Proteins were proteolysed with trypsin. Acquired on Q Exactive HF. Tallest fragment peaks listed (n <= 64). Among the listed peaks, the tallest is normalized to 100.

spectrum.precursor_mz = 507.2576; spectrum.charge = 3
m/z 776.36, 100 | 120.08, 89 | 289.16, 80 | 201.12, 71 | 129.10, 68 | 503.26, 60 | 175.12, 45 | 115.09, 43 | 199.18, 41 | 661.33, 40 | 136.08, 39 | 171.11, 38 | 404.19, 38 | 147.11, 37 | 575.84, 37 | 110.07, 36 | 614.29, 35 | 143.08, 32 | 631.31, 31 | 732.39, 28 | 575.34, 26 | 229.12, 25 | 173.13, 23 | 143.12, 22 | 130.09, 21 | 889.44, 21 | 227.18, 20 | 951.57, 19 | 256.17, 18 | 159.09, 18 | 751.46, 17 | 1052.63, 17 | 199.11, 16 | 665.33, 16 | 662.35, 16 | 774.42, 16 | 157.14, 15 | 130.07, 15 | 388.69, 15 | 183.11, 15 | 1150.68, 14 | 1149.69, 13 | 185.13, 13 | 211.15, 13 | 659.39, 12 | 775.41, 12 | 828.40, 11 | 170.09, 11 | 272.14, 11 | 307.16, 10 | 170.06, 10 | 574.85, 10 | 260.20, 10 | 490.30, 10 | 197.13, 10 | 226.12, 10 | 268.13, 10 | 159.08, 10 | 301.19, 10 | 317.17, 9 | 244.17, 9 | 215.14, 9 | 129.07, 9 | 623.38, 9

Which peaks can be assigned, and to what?
b6	776.36
immonium F	120.08
y2	289.16
a2	201.12
y4	503.26
y1	175.12
b5	661.33
y3	404.19
y5-NH3	614.29
y5	631.31
b2	229.12
b6^2	388.69
y2-NH3	272.14
y5-H2O^2	307.16

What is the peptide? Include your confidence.
N(+0.98)LREFDLQVDNR
Probability: 98%

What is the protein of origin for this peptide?
Laminin subunit gamma-2 (LAMC2, Q13753), residues 954 to 965.